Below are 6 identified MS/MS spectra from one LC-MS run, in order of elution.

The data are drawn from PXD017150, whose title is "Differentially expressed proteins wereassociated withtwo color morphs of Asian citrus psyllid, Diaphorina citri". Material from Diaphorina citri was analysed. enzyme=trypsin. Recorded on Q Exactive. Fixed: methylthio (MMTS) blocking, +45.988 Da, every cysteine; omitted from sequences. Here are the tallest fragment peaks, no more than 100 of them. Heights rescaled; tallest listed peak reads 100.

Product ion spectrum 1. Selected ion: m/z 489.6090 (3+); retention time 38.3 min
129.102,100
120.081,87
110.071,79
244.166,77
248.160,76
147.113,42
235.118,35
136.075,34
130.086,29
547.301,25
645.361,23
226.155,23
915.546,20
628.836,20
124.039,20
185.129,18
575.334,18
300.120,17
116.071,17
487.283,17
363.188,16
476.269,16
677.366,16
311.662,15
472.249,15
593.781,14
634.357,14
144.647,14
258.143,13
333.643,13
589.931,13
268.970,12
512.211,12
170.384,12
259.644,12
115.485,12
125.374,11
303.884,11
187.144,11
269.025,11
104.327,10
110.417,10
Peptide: IGM(ox)PHALAIALDTK
ID confidence: fairly high
Ions assigned:
  110.071 imm(H)
  116.071 y2-NH3²⁺
  129.102 y1-H2O
  130.086 y1-NH3
  147.113 y1
  248.160 y2
  363.188 y3
  476.269 y4
  547.301 y5
  575.334 y11²⁺
  645.361 y13-CH4SO²⁺
  677.366 y13²⁺
  915.546 y9

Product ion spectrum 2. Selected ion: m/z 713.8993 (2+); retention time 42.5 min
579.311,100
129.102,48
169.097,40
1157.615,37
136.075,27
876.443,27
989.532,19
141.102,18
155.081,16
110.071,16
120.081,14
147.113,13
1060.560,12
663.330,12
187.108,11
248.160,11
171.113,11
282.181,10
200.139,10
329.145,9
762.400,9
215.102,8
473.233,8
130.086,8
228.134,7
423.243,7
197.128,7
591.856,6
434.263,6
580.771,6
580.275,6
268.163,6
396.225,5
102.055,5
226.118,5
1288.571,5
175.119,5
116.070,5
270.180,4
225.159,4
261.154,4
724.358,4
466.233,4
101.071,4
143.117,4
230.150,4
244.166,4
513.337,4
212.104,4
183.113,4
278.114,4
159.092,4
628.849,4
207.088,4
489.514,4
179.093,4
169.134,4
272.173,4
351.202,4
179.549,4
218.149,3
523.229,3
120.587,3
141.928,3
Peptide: LGVPAINVNDSVTK
ID confidence: high
Ions assigned:
  129.102 y1-H2O
  130.086 y1-NH3
  141.102 int PA-CO
  143.117 a2
  147.113 y1
  169.097 int PA
  169.134 int VP-CO
  171.113 b2
  187.108 int SV
  197.128 int VP
  200.139 int IN-CO
  228.134 int IN
  230.150 y2-H2O
  248.160 y2
  270.180 b3
  282.181 int PAI
  329.145 int VND
  396.225 int PAIN
  434.263 y4
  579.311 y11²⁺
  628.849 y12²⁺
  663.330 y6
  762.400 y7
  876.443 y8
  989.532 y9
  1060.560 y10
  1157.615 y11

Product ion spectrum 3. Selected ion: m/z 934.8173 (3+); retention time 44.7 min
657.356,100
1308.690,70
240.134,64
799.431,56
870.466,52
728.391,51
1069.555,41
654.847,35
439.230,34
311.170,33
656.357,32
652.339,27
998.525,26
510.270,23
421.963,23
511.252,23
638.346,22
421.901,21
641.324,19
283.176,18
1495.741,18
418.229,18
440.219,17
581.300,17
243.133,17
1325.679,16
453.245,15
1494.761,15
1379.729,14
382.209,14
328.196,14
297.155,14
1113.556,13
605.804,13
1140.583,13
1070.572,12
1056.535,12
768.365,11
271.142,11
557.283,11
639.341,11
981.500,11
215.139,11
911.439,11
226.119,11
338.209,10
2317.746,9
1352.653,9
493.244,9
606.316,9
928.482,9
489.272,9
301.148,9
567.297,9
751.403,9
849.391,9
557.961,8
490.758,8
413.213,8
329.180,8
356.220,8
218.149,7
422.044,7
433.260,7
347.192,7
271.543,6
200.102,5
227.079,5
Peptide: ELISNVGSGAGAGPAAAAPAAAQAAAPAAAEAK
ID confidence: high
Ions assigned:
  200.102 int AQ
  215.139 a2
  218.149 y2
  226.119 int AGP
  240.134 int PAA
  243.133 b2
  271.142 int NVG
  297.155 int AGPA
  301.148 int SNV
  311.170 int PAAA
  329.180 y7²⁺
  338.209 b3-H2O
  347.192 y3
  356.220 b3
  382.209 int PAAAA
  418.229 y4
  439.230 int PAAAQ
  489.272 y5
  490.758 y11-H2O²⁺
  510.270 int PAAAQA
  511.252 int PAAAEA
  557.283 b5
  606.316 y14²⁺
  638.346 b6-H2O
  639.341 b6-NH3
  654.847 y15²⁺
  656.357 b6
  657.356 y7
  728.391 y8
  799.431 y9
  870.466 y10
  911.439 b10-NH3
  928.482 b10
  981.500 y11-NH3
  998.525 y11
  1056.535 b12
  1069.555 y12
  1113.556 b13
  1140.583 y13
  1308.690 y15
  1379.729 y16
  1494.761 b18

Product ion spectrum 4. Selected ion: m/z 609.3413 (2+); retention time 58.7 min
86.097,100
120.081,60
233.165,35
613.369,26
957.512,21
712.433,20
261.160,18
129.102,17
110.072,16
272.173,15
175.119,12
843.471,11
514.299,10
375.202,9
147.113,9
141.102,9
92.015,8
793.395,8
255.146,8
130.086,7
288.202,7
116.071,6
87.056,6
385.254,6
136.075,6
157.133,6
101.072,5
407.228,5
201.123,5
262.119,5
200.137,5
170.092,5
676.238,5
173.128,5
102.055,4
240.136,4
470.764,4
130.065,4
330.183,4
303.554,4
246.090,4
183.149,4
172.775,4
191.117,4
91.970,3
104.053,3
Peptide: IFNMVVEIPR
ID confidence: high
Ions assigned:
  86.097 imm(L/I)
  87.056 imm(N)
  102.055 imm(E)
  104.053 imm(M)
  120.081 imm(F)
  175.119 y1
  233.165 a2
  246.090 int NM
  255.146 y2-NH3
  261.160 b2
  262.119 int FN
  272.173 y2
  330.183 int MVV
  375.202 b3
  385.254 y3
  514.299 y4
  613.369 y5
  712.433 y6
  843.471 y7
  957.512 y8

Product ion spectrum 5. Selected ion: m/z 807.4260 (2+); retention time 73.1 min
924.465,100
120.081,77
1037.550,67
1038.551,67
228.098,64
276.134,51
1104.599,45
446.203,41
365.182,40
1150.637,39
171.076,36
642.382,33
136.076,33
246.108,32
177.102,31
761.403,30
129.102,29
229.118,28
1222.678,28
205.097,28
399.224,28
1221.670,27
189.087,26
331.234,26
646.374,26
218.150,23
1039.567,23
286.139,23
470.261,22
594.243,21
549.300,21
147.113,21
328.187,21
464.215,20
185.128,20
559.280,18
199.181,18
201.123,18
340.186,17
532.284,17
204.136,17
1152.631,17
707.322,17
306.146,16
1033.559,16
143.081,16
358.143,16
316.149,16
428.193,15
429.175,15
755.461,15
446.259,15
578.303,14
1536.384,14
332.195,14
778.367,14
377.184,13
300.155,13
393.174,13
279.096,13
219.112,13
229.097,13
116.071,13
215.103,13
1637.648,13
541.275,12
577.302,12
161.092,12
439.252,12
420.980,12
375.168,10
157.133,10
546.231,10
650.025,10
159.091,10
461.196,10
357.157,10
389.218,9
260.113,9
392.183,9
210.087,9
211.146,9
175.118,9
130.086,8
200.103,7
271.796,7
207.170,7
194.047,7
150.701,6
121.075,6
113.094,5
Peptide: STGFALIYDSIDLAK
ID confidence: high
Ions assigned:
  120.081 imm(F)
  129.102 y1-H2O
  130.086 y1-NH3
  136.076 imm(Y)
  147.113 y1
  157.133 int AL-CO
  161.092 a2
  171.076 b2-H2O
  177.102 int GF-CO
  185.128 int AL
  189.087 b2
  201.123 y2-NH3
  205.097 int GF
  218.150 y2
  219.112 int FA
  228.098 b3-H2O
  229.118 int ID
  246.108 b3
  276.134 int GFA
  279.096 int YD
  300.155 int DLA
  306.146 int TGF
  316.149 int DSI
  331.234 y3
  332.195 int FAL
  365.182 a4
  375.168 b4-H2O
  377.184 int TGFA
  389.218 int GFAL
  392.183 int IYD
  393.174 b4
  446.203 b5-H2O
  446.259 y4
  464.215 b5
  549.300 a6
  559.280 b6-H2O
  577.302 b6
  646.374 y6
  761.403 y7
  924.465 y8
  1037.550 y9
  1038.551 y9 iso1
  1150.637 y10
  1221.670 y11
  1222.678 y11 iso1

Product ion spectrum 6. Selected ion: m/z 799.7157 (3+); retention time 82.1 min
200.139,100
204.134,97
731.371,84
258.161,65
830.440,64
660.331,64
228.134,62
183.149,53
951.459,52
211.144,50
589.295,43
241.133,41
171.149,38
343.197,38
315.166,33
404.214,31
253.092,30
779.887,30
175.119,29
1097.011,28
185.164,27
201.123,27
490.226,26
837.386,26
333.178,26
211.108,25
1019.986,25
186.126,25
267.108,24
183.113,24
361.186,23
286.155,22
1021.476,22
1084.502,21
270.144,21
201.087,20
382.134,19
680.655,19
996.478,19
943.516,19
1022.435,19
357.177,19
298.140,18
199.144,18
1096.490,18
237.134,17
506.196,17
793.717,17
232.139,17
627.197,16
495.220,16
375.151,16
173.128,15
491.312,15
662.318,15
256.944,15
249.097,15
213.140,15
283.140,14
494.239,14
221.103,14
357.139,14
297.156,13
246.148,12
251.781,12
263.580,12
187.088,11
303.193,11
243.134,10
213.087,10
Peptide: SASEMVLADDNFSSIVAAVEEGR
ID confidence: high
Ions assigned:
  175.119 y1
  232.139 y2
  357.139 b4-H2O
  357.177 y7-H2O²⁺
  361.186 y3
  375.151 b4
  490.226 y4
  506.196 b5
  589.295 y5
  660.331 y6
  731.371 y7
  793.717 prec-H2O³⁺
  830.440 y8
  943.516 y9